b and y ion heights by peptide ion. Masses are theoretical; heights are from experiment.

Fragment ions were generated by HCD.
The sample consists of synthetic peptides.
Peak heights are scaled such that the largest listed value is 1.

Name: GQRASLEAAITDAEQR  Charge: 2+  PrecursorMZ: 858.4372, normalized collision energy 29
303.178  0.50 (y2); 503.257  1.00 (y4)
1213.617  0.75 (b12); 1413.697  0.25 (b14)

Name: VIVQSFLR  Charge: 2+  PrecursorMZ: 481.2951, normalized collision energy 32
175.119  0.09 (y1); 213.160  0.30 (b2)
288.203  0.02 (y2); 312.228  0.02 (b3)
375.219  0.01 (y6^2); 435.271  0.04 (y3)
522.303  0.29 (y4); 650.362  0.42 (y5)
749.430  1.00 (y6); 862.515  0.11 (y7)

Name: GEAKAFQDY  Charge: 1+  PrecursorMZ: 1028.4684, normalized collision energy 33
182.081  0.07 (y1); 187.071  0.24 (b2)
258.108  0.15 (b3); 386.203  0.25 (b4)
425.167  0.08 (y3); 457.241  1.00 (b5)
604.309  0.51 (b6); 732.367  0.18 (b7)
771.367  0.20 (y6); 842.404  0.15 (y7)
847.394  0.26 (b8)

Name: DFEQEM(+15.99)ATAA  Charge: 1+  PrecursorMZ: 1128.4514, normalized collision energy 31
263.103  0.37 (b2); 392.145  0.45 (b3)
480.212  0.19 (y5); 520.204  0.37 (b4)
649.246  1.00 (b5); 796.282  0.37 (b6)
968.367  0.21 (b8)